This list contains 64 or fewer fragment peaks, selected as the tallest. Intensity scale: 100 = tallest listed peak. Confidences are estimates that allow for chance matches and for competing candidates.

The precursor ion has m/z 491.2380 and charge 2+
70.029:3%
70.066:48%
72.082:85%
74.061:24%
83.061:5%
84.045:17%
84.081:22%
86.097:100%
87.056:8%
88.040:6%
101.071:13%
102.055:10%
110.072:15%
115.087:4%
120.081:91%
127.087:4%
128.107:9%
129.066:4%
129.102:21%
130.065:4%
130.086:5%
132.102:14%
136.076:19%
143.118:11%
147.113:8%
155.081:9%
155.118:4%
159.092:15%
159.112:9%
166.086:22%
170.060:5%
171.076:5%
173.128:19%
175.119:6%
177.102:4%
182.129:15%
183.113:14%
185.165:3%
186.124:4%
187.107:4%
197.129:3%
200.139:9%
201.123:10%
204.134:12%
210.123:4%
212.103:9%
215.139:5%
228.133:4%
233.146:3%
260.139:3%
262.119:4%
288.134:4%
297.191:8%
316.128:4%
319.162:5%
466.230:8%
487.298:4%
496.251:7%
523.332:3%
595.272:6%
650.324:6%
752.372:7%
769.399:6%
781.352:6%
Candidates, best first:
1) VTWEFDGK, secure, 99%
PTMs: none
Monoisotopic mass: 980.4603 Da
Error: +1.1 ppm
Matched intensity: 47%
Backbone bonds with an ion: 6 of 7
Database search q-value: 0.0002
Measured neutral mass: 980.461 Da
Residues whose order the peaks leave open: V1-T2
Annotation:
72.082 → immonium V
74.061 → immonium T
84.045 → immonium E-H2O
84.081 → immonium K-NH3
88.040 → immonium D
102.055 → immonium E
120.081 → immonium F
129.102 → y1-H2O
130.086 → y1-NH3
147.113 → y1
159.092 → immonium W
173.128 → a2
183.113 → b2-H2O
186.124 → y2-H2O
187.107 → y2-NH3
201.123 → b2
204.134 → y2
319.162 → y3
466.230 → y4
595.272 → y5
781.352 → y6

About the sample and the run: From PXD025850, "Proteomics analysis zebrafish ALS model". Material from Danio rerio was analysed. The peptides come from proteins digested with trypsin. Instrument: Q Exactive.